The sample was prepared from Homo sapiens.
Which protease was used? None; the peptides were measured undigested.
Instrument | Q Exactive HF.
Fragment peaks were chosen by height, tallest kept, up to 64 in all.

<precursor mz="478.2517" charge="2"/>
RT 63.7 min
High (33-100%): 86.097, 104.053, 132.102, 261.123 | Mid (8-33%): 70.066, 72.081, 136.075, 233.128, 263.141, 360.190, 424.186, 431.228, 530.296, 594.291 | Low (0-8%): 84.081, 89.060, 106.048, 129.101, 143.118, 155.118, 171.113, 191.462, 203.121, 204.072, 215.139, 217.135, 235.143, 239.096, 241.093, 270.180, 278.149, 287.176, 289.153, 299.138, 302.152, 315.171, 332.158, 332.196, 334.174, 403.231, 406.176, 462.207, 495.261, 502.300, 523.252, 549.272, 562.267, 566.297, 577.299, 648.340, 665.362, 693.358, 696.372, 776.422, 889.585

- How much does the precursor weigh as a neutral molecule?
  Result 954.489 Da; calc: (m/z − 1.00728) × 2.

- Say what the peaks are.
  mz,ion
70.07,imm P
72.08,imm V
86.10,imm L/I
104.05,imm M
132.10,y(1)
136.08,imm Y
143.12,internal VA-28
171.11,internal VA
233.13,a(2)
261.12,b(2)
263.14,y(2)
270.18,internal VAV
302.15,internal AVM
334.17,internal YVA
360.19,internal PYV
406.18,b(3)-18
424.19,b(3)
431.23,internal PYVA
495.26,a(4)
523.25,b(4)
530.30,internal PYVAV
566.30,a(5)
594.29,b(5)
665.36,a(6)
693.36,b(6)

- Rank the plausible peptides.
  YPYVAVML
Confidence: confident
Not ruled out: none